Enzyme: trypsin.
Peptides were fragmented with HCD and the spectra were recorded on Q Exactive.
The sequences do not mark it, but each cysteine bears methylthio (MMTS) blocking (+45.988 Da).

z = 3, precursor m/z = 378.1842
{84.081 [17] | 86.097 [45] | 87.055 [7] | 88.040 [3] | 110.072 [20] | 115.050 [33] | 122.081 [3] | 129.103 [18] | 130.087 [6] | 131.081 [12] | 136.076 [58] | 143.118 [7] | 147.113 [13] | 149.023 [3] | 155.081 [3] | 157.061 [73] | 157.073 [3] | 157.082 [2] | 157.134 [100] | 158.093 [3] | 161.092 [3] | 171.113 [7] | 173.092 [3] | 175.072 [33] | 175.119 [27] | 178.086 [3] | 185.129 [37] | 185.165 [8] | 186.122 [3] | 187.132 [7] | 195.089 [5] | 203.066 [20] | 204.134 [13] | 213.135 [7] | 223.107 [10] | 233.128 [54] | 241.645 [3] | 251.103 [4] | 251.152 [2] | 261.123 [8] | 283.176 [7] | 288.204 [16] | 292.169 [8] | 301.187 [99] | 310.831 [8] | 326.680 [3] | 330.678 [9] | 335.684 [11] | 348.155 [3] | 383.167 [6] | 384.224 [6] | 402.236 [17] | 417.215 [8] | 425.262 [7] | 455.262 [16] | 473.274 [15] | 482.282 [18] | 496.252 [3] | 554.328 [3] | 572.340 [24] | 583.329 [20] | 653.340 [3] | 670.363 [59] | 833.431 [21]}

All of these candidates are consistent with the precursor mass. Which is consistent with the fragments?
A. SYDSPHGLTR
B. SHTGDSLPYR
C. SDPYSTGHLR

C

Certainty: firm
Peak labels:
mz,ion
175.119,y1 +R
288.204,y2 +L
425.262,y3 +H
213.135,y3^2
482.282,y4 +G
241.645,y4^2
583.329,y5 +T
292.169,y5^2
670.363,y6 +S
335.684,y6^2
833.431,y7 +Y
417.215,y7^2
310.831,y8^3 +P
203.066,b2 +SD
158.093,y1-NH3
233.128,y4-NH3^2
653.340,y6-NH3
326.680,y6-H2O^2
175.072,a2
195.089,int(GH)
223.107,int(YS-CO)
251.103,int(YS)
251.152,int(HL)
261.123,int(PY)
348.155,int(PYS)
383.167,int(STGH)
86.097,imm L/I
88.040,imm D
110.072,imm H
136.076,imm Y